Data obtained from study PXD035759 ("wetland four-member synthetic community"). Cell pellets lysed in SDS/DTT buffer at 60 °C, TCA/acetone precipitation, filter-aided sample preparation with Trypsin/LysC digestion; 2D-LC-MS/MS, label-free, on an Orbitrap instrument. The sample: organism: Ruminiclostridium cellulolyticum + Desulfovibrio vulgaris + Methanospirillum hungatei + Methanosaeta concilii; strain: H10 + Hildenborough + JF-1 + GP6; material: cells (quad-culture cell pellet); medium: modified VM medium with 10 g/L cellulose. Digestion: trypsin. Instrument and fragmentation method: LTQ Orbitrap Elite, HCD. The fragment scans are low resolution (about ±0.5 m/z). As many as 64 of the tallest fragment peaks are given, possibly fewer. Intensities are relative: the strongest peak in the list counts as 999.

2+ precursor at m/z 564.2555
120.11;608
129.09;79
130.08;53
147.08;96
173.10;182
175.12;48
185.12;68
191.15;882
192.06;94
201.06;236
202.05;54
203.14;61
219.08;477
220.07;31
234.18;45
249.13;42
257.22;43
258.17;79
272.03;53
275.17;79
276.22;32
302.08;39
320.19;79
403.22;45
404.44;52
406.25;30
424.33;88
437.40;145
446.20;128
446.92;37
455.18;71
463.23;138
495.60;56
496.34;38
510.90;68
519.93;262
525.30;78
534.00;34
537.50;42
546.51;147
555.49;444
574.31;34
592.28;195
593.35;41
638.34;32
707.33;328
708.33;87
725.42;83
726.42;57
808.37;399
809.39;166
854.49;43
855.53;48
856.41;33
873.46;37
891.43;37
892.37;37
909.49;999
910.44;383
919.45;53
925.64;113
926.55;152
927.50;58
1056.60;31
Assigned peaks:
- y1, 147.08
- y2, 275.17
- y3, 406.25
- y4, 463.23
- y5, 592.28
- y6, 707.33
- y7, 808.37
- y8, 909.49
- y8++, 455.18
- y9, 1056.60
- b2, 219.08
- b3, 320.19
- y1-H2O, 129.09
- y2-H2O, 257.22
- y2-NH3, 258.17
- y5-H2O, 574.31
- y8-H2O, 891.43
- y8-NH3, 892.37
- y9-H2O++, 519.93
- b2-H2O, 201.06
- b3-H2O, 302.08
- b4-H2O, 403.22
- a2, 191.15
- y4-NH3 or y8-H2O++, 446.20
- precursor-H2O++, 555.49
- immonium F, 120.11
- y5 iso1, 593.35
- y6 iso1, 708.33
- y7 iso1, 809.39
- y8 iso1, 910.44
Proposed peptide: AFTTDEGMQK [99%]
Modified residues: none
Theoretical neutral mass: 1126.4965 Da
Mass error: -0.0 ppm
Share of listed intensity explained: 74%
Protein: ATP-dependent 6-phosphofructokinase (pfkA, B8I6U8)
Position in protein: 78-87
Observed mass: 1126.496 Da